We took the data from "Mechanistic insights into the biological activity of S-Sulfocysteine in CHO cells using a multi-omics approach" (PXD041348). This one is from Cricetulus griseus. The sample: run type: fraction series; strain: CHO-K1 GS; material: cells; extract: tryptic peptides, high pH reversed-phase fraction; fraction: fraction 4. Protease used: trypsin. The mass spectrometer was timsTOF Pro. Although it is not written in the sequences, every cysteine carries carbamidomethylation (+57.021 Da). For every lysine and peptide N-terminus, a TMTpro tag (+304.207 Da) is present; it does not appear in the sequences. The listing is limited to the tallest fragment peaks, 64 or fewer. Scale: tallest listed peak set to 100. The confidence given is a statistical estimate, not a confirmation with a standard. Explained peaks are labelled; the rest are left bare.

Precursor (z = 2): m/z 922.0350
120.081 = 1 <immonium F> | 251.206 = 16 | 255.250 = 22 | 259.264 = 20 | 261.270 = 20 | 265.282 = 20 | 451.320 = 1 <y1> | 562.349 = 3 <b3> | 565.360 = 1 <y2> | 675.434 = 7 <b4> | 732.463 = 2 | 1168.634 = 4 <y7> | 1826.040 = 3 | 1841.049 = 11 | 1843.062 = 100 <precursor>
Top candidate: SGIIPMEFVNK, 0.90
Formula: C72[13C]14H141N15[15N]4O22S
Theoretical neutral mass: 1842.0570 Da
Mass error: -0.9 ppm
Matched intensity: 51%
Bond coverage: 4 of 10
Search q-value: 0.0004
Neutral mass: 1842.055 Da